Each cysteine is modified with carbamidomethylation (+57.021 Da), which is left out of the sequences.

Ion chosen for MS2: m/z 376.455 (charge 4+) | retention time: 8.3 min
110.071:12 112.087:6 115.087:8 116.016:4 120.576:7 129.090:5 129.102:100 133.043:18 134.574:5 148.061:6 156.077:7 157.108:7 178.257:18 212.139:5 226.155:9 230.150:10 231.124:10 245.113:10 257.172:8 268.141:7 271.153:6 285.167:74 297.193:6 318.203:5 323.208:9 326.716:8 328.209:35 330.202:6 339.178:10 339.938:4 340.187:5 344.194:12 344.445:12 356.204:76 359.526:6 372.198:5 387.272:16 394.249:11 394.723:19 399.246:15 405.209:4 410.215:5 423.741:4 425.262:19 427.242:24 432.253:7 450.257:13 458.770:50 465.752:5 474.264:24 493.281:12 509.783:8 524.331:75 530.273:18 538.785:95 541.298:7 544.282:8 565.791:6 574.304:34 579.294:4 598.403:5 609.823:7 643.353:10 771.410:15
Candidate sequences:
1. RQAACKQVRRTE, very strong
PTMs: only the fixed ones | Protein: Myosin-9 (MYH9, P35579) | Residues: 1830-1841 | Organism: Homo sapiens | Observed mass: 1501.791 Da | Residues whose order the peaks leave open: R1-Q2, Q7-R9, R10-T11
Peak assignments: y1 +E (148.061) | y3 +RT (405.209) | y6^2 +QVR (394.723) | y7^2 +K (458.770) | y8^2 +C (538.785) | y8^3 (359.526) | y9^2 +A (574.304) | y10^2 +A (609.823) | b2 +RQ (285.167) | b3 +A (356.204) | b4 +A (427.242) | y4-17 (544.282) | y5-17 (643.353) | y6-17 (771.410) | y7-17^2 (450.257) | y8-17^2 (530.273) | y9-17^2 (565.791) | b2-17 (268.141) | b2-17^2 (134.574) | b3-17 (339.178) | b4-17 (410.215) | a2 (257.172) | a3 (328.209) | a4 (399.246) | p-17^4 (372.198) | immonium R-17 (112.087) | immonium C(cam) (133.043)

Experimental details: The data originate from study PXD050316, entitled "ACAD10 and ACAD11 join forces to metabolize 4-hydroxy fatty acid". The sample was sourced from Homo sapiens. Sample details: material: cell lysate affinity pull-down; extract: anti-HA pull-down. Digestion of the proteins employed Glu-C. Instrument: Orbitrap Fusion Lumos (fragmentation by HCD).